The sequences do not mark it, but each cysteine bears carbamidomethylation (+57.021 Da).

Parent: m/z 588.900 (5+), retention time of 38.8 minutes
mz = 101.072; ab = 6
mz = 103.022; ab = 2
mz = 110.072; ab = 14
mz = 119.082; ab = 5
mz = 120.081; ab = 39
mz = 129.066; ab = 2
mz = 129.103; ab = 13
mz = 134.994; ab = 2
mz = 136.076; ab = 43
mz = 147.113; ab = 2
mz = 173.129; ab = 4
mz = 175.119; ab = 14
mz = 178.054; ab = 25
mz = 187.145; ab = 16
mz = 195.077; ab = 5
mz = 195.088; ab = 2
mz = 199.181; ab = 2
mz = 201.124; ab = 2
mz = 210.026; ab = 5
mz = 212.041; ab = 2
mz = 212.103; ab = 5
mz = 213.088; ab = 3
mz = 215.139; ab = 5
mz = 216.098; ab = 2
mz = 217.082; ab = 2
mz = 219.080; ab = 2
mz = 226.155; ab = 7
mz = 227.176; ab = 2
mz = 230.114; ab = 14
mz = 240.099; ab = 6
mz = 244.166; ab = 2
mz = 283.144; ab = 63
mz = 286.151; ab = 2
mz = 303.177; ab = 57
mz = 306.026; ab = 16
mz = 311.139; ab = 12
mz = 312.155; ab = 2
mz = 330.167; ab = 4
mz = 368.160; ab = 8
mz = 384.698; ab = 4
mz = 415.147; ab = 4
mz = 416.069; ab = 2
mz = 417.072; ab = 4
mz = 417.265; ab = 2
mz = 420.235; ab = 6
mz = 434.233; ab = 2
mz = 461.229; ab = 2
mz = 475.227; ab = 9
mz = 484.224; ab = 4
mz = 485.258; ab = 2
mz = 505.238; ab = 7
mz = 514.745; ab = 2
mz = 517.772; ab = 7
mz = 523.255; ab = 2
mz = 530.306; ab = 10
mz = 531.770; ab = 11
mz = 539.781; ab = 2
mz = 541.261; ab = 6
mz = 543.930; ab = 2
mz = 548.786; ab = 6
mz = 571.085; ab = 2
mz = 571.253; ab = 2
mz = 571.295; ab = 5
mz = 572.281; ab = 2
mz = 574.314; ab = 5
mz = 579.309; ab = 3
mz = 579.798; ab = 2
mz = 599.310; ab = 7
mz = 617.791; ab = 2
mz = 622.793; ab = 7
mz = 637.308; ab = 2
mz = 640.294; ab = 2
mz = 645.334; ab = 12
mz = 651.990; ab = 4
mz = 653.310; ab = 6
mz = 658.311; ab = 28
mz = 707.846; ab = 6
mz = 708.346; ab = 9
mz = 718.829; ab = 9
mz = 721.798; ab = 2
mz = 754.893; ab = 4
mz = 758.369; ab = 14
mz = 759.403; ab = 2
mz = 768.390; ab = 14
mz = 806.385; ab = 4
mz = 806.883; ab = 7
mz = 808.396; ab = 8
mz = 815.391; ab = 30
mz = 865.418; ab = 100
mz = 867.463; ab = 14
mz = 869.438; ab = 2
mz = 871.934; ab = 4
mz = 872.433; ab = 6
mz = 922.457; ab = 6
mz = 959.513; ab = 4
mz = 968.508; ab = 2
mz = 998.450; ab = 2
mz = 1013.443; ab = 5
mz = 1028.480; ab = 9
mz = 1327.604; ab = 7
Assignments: 175.12 -> y1 +R, 303.18 -> y2 +Q, 505.24 -> y4 +SD, 541.26 -> y9^2+, 622.79 -> y10^2+ +Y, 658.31 -> y11^2+ +A, 707.85 -> y12^2+ +V, 758.37 -> y13^2+ +T, 815.39 -> y14^2+ +N, 543.93 -> y14^3+, 871.93 -> y15^2+ +I, 922.46 -> y16^2+ +T, 226.16 -> b2 +KP, 768.39 -> b7, 384.70 -> b7^2+, 867.46 -> b8 +V, 434.23 -> b8^2+, 968.51 -> b9 +T, 548.79 -> b10^2+ +Q, 599.31 -> b11^2+ +T, 286.15 -> y2-NH3, 806.39 -> y14-H2O^2+, 806.88 -> y14-NH3^2+, 539.78 -> b10-H2O^2+, 415.15 -> int. PDSD, 640.29 -> int. PKPDSD, 101.07 -> Imm-Q, 110.07 -> Imm-H, 136.08 -> Imm-Y, 708.35 -> y12^2+ 13C, 872.43 -> y15^2+ 13C
Assignment: KPKPDSDVTQTINTVAYHARPDSDQR as its M+1 isotope
Assignment confidence: 90%
PTMs: none
Elemental formula: C124H199N39O44
Share of listed intensity explained: 38%
Bonds covered: 15 of 25
Protein's organism: Homo sapiens
Precursor neutral mass: 2939.464 Da (M+1 peak)
Order not fixed by the main ion series: K1-P2, K3-D7, H18-D22, S23-D24

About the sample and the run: The biological material was derived from Homo sapiens. The sample: strain: U2OS; material: cells; method: Q Exactive HF. Peptides were produced with trypsin as the protease. Fragmentation type: HCD.